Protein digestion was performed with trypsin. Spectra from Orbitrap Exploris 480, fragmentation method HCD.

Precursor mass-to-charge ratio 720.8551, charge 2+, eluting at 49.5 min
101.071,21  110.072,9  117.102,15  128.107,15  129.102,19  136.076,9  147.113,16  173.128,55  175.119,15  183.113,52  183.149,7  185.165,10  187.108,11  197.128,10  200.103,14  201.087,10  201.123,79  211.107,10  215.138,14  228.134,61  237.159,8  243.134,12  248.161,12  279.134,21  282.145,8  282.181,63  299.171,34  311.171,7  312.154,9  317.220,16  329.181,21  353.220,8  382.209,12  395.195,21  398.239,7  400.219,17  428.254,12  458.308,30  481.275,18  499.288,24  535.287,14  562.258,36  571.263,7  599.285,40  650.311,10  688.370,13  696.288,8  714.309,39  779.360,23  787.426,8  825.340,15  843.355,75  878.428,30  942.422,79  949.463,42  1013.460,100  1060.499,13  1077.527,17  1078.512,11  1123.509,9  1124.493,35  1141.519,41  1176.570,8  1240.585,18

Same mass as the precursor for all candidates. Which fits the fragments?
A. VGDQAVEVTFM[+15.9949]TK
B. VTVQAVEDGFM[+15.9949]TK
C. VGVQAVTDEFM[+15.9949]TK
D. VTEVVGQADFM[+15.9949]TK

Answer: B

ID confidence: almost certain, 99%
Identified fragments: imm. Q = 101.07 | y1-18 = 129.10 | y1 = 147.11 | a2 = 173.13 | b2-18 = 183.11 | int. QA = 200.10 | b2 = 201.12 | int. VQ = 228.13 | y2 = 248.16 | b3-18 = 282.18 | int. VQA = 299.17 | int. TVQ-18 = 311.17 | int. TVQ = 329.18 | y3 = 395.20 | int. VQAV = 398.24 | int. TVQA = 400.22 | b4 = 428.25 | b5-18 = 481.28 | b5 = 499.29 | y5-64 = 535.29 | y10-18(2+) = 562.26 | y10(2+) = 571.26 | y5 = 599.29 | y6-64 = 650.31 | y6 = 714.31 | y7-64 = 779.36 | y7-18 = 825.34 | y7 = 843.36 | y8-64 = 878.43 | y8 = 942.42 | y9-64 = 949.46 | y9 = 1013.46 | y10-64 = 1077.53 | y10-18 = 1123.51 | y10-17 = 1124.49 | y10 = 1141.52 | y11 = 1240.59